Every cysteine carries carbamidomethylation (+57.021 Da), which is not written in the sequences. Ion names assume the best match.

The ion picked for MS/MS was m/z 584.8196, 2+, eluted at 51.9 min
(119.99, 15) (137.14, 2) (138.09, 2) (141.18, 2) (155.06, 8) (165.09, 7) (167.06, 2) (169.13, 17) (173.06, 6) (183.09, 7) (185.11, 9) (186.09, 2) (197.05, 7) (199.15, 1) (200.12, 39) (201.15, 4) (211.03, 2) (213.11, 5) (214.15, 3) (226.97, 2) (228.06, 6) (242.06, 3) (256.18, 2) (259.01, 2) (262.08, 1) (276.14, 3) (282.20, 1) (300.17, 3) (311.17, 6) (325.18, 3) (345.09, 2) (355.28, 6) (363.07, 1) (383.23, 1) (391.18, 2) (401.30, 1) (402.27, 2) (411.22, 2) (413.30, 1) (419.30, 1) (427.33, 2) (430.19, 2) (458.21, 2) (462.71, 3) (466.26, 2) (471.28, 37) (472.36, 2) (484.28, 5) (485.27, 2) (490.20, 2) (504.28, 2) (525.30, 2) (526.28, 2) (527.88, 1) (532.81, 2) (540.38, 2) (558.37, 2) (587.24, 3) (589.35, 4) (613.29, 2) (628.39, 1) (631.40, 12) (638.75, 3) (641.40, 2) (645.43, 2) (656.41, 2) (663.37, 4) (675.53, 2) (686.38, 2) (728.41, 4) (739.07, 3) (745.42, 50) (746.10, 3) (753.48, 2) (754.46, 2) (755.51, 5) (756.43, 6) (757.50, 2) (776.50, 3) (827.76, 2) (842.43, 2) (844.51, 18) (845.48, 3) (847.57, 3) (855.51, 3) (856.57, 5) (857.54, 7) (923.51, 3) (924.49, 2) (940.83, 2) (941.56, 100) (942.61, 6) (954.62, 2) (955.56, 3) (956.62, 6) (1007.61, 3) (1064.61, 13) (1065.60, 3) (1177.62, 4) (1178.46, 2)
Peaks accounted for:
- 119.99: imm F
- 185.11: y1
- 200.12: a2
- 256.18: y2
- 325.18: b3
- 355.28: y3
- 471.28: y8++
- 484.28: y4
- 631.40: y5
- 728.41: y6-NH3
- 745.42: y6
- 844.51: y7
- 845.48: y7 13C
- 923.51: y8-H2O
- 941.56: y8
- 942.61: y8 13C
Peptide: NLPVNFEVAR[Label:13C(6)15N(4)]
Certainty: 99%
Mods: a heavy SILAC label on R10
Formula: C46[13C]6H83N11[15N]4O15
Precursor error: -2.5 ppm
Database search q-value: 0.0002
Protein match: Double-stranded RNA-binding protein Staufen homolog 1 (STAU1, O95793)
Position in protein: 197-206
Protein's organism: Homo sapiens
Residues whose order the peaks leave open: N1-L2

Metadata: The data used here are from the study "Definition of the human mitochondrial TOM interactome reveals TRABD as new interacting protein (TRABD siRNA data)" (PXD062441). The sample derives from Homo sapiens. Conditions of this sample: strain: HEK293 Flp-In T-REx; material: whole cell lysate; medium: SILAC DMEM high glucose with 10% dialyzed FBS; time: 72 h after siRNA transfection; silac mix: TRABD siRNA versus non-targeting siRNA. The peptides result from digestion with trypsin. Which instrument and fragmentation? Orbitrap Ascend and HCD. Fragment tolerance: 0.5 m/z.